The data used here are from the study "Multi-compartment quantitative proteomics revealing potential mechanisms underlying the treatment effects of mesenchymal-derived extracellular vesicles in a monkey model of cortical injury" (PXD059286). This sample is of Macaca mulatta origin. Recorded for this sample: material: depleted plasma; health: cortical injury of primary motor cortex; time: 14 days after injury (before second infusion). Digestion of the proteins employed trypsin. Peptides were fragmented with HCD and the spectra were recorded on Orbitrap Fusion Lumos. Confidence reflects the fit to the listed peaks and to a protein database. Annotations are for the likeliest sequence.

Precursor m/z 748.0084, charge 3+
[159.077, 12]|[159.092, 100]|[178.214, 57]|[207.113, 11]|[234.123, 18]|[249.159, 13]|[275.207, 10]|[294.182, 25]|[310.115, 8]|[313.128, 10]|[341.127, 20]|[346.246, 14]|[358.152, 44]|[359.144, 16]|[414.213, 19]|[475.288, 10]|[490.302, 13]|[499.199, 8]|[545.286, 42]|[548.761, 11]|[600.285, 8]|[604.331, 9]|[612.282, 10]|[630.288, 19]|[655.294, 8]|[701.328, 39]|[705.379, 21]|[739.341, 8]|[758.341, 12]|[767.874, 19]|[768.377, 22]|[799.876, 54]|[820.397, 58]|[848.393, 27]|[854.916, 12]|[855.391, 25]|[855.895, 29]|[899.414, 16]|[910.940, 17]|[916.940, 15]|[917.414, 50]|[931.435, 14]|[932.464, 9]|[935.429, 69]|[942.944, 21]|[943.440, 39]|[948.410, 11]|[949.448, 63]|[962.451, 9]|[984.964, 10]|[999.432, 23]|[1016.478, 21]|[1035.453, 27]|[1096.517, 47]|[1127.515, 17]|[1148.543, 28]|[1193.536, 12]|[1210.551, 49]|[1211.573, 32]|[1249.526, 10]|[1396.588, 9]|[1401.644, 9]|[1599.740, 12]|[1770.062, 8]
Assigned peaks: y2 = 294.182, y4 = 490.302, y8 = 999.432, y9 = 1127.515, y13²⁺ = 799.876, y15²⁺ = 899.414, y16²⁺ = 942.944, b3 = 358.152, y8-CH4SO = 935.429, y13-CH4SO²⁺ = 767.874, y14-NH3²⁺ = 855.391, y16-CH4SO²⁺ = 910.940, b3-NH3 = 341.127, b5-NH3 = 499.199, immonium W = 159.092, y13-CH4SO²⁺ iso1 = 768.377, y14-NH3²⁺ iso1 = 855.895, y16²⁺ iso1 = 943.440
Top candidate: NGWSAQPTC[Carbamidomethyl]IKSC[Carbamidomethyl]DM[Oxidation]PVFK (0.90)
Modifications: carbamidomethylation on C9, carbamidomethylation on C13 and oxidation on M15
Error: +0.8 ppm
Intensity explained: 38%
Bonds covered: 7 of 18
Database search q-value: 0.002
Measured neutral mass: 2241.003 Da